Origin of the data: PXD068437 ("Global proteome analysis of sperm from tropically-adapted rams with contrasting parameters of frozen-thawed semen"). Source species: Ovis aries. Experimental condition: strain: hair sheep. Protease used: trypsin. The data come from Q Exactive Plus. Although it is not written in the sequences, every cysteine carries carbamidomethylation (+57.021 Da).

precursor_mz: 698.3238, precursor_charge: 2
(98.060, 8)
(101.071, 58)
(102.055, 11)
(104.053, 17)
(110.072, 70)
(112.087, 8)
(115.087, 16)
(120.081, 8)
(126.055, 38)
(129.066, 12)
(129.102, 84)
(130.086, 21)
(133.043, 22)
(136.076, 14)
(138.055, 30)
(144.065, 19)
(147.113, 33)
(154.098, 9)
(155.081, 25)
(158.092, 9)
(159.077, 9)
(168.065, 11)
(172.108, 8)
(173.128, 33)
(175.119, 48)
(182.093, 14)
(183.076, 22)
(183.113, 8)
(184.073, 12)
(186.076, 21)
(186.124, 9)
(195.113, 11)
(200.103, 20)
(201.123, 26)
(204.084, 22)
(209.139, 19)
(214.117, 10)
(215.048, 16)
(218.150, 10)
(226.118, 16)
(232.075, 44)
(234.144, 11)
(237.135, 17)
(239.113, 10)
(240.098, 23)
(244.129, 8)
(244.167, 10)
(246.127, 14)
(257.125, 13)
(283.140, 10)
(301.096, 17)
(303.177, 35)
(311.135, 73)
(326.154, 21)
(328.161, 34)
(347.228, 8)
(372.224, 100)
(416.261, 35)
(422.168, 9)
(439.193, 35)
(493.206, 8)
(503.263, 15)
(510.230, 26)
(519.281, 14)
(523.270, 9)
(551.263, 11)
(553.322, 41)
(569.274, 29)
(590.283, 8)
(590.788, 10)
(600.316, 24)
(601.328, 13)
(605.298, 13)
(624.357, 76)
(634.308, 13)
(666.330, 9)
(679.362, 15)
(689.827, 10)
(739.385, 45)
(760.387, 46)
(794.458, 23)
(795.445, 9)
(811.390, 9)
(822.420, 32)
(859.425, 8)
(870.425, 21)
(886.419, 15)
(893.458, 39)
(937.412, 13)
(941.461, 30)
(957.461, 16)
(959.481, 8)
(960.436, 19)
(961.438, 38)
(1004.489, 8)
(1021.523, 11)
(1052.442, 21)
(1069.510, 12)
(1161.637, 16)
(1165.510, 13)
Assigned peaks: imm. Q 101.071, imm. M 104.053, imm. H 110.072, imm. R-NH3 112.087, a_2 155.081, y_1-NH3 158.092, y_1 175.119, b_2 183.076, a_3 283.140, y_2 303.177, b_3 311.135, internal AQQ 328.161, y_3 416.261, b_4-NH3 422.168, b_4 439.193, b_5-NH3 493.206, b_5 510.230, y_4 553.322, y_5 624.357, parent-CH4SO²⁺ 666.330, y_6 739.385, y_7-CH4SO 822.420, y_7 886.419, y_8-CH4SO 893.458, y_8 957.461, y_9-CH4SO 1021.523
Top candidate: [-17.0265]-QAQQAM[+15.9949]DAHLQR (prob. 0.99)
Monoisotopic mass: 1394.6361 Da | Error: -2.2 ppm | Matched intensity: 37% | Bond coverage: 10 of 11 | Neutral mass: 1394.633 Da | Order not shown by the fragments: Q1-A2